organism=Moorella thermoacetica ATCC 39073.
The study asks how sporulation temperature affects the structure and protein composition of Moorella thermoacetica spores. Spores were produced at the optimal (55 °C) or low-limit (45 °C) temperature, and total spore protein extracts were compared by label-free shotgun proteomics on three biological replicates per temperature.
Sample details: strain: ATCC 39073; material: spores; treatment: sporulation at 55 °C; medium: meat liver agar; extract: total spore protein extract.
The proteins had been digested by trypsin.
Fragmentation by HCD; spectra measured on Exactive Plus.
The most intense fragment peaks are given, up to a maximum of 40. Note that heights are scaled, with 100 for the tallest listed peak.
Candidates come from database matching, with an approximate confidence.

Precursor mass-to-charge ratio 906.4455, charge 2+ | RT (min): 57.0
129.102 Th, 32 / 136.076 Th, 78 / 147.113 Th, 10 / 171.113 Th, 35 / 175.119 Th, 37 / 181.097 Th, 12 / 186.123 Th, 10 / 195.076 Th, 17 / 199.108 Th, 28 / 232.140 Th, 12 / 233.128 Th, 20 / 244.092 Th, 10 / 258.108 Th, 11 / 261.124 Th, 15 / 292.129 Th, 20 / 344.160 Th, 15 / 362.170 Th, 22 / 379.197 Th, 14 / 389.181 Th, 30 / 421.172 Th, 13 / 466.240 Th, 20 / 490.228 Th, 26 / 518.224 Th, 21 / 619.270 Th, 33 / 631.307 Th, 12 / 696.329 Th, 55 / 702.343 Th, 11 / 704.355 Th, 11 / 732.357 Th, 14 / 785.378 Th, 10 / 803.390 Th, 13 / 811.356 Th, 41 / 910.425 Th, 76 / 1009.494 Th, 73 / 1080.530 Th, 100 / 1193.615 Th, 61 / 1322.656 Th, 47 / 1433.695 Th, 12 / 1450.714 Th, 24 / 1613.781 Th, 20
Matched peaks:
mz,ion
175.119,y1
232.140,y2
466.240,y4
696.329,y6
811.356,y7
910.425,y8
1009.494,y9
1080.530,y10
1193.615,y11
1322.656,y12
1450.714,y13
1613.781,y14
199.108,b2
362.170,b3
490.228,b4
619.270,b5
732.357,b6
803.390,b7
1433.695,y13-NH3
181.097,b2-H2O
344.160,b3-H2O
785.378,b7-H2O
171.113,a2
704.355,a6
233.128,int(PY-CO)
258.108,int(QE)
261.124,int(PY)
292.129,int(YQ)
389.181,int(PYQ)
421.172,int(YQE)
518.224,int(PYQE)
631.307,int(PYQEL)
702.343,int(PYQELA)
136.076,Imm-Y
What it could be:
- TPYQELAVVDTEAYGR - very strong
PTMs: none | Molecular formula: C80H122N20O28 | Calculated mass: 1810.8737 Da | Explained intensity: 92% | Bonds covered: 12 of 15 | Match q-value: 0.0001 | Residues whose order the peaks leave open: T1-P2, T11-E12, A13-Y14